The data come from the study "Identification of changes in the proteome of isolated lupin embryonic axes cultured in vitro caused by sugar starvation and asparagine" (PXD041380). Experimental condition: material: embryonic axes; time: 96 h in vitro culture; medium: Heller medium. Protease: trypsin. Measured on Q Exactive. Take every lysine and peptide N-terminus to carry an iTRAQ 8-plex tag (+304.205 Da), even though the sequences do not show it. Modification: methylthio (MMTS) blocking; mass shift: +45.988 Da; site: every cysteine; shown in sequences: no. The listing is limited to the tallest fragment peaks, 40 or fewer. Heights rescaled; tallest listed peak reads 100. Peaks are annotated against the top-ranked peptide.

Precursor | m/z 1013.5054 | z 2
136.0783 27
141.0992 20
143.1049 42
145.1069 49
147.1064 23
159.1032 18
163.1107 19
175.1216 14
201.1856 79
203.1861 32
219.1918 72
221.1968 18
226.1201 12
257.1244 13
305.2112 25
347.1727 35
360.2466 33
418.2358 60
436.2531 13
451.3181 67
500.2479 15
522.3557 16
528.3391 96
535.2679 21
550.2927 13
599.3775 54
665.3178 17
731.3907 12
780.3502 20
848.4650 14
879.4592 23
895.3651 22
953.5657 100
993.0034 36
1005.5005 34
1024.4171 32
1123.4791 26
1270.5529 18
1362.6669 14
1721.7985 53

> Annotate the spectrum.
{"305.2112": "cleaved tag", "451.3181": "y1", "522.3557": "y2", "550.2927": "b2", "665.3178": "b3", "780.3502": "b4", "895.3651": "b5", "1024.4171": "b6", "1123.4791": "b7", "1270.5529": "b8"}

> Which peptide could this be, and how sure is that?
NMDDDEVFSFAK, very likely, 95%

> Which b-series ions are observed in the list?
b2, b3, b4, b5, b6, b7 and b8.

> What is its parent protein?
Putative pyridoxal 5'-phosphate synthase (Glutamine hydrolyzing) (Lalb_Chr18g0054921, A0A6A4NV30, Lupinus albus), residues 192 to 203 (shared; other genes: 1).